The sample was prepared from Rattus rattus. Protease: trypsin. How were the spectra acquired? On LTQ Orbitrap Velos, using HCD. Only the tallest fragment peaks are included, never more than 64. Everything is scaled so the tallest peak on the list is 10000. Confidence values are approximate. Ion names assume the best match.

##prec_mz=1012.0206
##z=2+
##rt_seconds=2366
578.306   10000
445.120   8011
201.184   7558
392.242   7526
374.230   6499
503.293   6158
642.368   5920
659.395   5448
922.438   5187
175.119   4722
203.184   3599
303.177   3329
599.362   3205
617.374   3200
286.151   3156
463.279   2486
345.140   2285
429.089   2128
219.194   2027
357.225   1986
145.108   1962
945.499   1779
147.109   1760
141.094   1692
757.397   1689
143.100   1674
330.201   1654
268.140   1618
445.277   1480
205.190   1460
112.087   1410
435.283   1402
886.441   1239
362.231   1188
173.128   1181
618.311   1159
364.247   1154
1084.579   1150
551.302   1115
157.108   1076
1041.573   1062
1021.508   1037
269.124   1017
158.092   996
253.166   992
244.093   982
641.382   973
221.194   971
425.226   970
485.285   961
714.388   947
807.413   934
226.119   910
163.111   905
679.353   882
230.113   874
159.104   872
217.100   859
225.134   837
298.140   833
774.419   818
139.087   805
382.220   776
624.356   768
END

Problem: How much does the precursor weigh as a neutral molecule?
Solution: First m/z − 1.00728, then × 2: 2022.027 Da.

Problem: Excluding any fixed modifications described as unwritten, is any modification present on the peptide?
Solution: Yes, it has an iTRAQ 8-plex tag on the N-terminus.

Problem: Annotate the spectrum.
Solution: imm(R-NH3) = 112.087, y(1)-H2O = 157.108, y(1)-NH3 = 158.092, y(1) = 175.119, TQ internal = 230.113, QD internal = 244.093, y(2)-NH3 = 286.151, y(2) = 303.177, DTQ internal = 345.140, SLR internal = 357.225, a(1) = 364.247, b(1) = 392.242, a(2) = 435.283, b(2) = 463.279, SLRQ internal = 485.285, y(9)^2+ = 551.302, b(3) = 578.306, y(5)-H2O = 641.382, y(5)-NH3 = 642.368, y(5) = 659.395, b(4) = 679.353, y(6)-NH3 = 757.397, y(6) = 774.419, b(5) = 807.413, y(7)-NH3 = 886.441, b(6) = 922.438, b(7) = 1021.508, y(9)-NH3 = 1084.579

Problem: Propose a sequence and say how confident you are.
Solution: (itraq8)-SADTQDVVEDSLRQR
Confidence: high, 99%
Could also be: n/a

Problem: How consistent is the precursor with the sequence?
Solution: The error is -0.9 ppm relative to the theoretical m/z of 1012.0215.